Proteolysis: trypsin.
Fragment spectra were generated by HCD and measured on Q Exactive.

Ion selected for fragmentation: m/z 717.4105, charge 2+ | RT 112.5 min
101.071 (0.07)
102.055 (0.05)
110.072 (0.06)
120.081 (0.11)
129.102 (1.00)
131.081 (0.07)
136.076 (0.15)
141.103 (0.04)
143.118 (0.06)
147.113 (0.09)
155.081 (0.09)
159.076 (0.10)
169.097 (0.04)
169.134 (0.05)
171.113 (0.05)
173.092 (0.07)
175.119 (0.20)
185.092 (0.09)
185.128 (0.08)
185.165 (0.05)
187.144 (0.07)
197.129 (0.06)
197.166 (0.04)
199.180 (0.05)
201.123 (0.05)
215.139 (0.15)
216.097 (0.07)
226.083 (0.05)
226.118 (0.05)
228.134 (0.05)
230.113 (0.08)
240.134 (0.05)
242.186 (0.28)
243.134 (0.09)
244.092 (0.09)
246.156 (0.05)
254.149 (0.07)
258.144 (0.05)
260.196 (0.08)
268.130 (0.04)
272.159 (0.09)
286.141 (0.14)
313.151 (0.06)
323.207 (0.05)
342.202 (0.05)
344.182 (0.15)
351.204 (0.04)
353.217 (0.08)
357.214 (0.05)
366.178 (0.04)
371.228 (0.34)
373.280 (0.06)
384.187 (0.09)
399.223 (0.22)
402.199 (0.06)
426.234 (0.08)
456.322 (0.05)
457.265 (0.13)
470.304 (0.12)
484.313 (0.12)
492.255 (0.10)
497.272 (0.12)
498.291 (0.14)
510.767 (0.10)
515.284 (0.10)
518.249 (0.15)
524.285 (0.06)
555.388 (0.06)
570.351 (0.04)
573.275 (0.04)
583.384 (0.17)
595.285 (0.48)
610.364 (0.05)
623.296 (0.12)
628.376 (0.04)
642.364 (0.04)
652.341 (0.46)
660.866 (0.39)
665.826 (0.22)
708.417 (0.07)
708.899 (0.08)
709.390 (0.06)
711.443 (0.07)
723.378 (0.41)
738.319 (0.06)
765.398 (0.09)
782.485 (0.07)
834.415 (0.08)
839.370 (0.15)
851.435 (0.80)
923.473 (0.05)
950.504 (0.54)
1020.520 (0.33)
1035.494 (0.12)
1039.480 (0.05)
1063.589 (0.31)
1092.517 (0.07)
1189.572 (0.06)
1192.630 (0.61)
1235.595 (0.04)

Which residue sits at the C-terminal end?
The residue is arginine (R).

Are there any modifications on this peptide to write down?
No, none.

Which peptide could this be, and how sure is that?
{"IKELVQAGATTFR": "99%"}

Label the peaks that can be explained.
| m/z | ion |
|---|---|
| 851.435 | y8 |
| 1192.630 | y11 |
| 950.504 | y9 |
| 652.341 | y6 |
| 723.378 | y7 |
| 660.866 | y12++ |
| 371.228 | b3 |
| 1063.589 | y10 |
| 242.186 | b2 |
| 175.119 | y1 |
| 583.384 | b5 |
| 215.139 | int EL-CO |
| 484.313 | b4 |
| 120.081 | Imm-F |
| 243.134 | int EL |
| 155.081 | int AT-H2O |
| 834.415 | y8-NH3 |
| 708.899 | precursor-NH3++ |
| 353.217 | b3-H2O |
| 230.113 | int GAT |
| 711.443 | b6 |
| 173.092 | int AT |
| 101.071 | Imm-Q |
| 555.388 | a5 |
| 524.285 | y4 |
| 240.134 | int KE-H2O |
| 342.202 | int ELV |
| 258.144 | int KE |
| 228.134 | int VQ |
| 102.055 | Imm-E |

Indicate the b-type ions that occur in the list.
b2, b3, b4, b5 and b6.

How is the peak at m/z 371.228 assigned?
That peak, m/z 371.228, is b3: the first 3 residues (IKE), charge 1+.